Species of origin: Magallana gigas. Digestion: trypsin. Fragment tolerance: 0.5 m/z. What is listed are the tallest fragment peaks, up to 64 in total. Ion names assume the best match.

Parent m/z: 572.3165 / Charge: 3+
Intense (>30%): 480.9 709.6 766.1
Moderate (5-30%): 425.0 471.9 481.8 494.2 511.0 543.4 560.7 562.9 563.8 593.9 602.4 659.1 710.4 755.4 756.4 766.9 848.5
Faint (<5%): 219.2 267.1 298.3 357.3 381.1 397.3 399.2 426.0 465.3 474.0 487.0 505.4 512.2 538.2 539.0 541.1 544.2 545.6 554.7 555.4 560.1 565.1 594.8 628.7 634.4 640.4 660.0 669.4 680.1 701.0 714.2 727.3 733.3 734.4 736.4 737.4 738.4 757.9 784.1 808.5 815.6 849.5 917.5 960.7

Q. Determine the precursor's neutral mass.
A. Using (m/z − 1.00728) × 3, the mass is 1713.928 Da.

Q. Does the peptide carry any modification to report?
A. No.

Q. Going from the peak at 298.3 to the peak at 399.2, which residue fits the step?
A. The distance between the peaks is 100.9, which fits the residue mass of threonine (T), 101.0.

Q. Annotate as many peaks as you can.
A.
ion	m/z
b3	298.3
b4	399.2
y8-H2O 2+	471.9
y8 2+	480.9
b5-H2O	494.2
y13 3+	511.0
y9 2+	538.2
y14 3+	543.4
y10 2+	602.4
b6	640.4
y11 2+	659.1
b12 2+	680.1
y12 2+	709.6
b7-H2O	737.4
b7	755.4
b7 M+1	756.4
y13 2+	766.1

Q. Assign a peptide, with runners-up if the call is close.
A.
1) SPITLQDPNTKYPLK, probability 0.99

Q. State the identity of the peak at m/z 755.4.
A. The peak at m/z 755.4 belongs to b7, i.e. the first 7 residues (SPITLQD), charge 1+.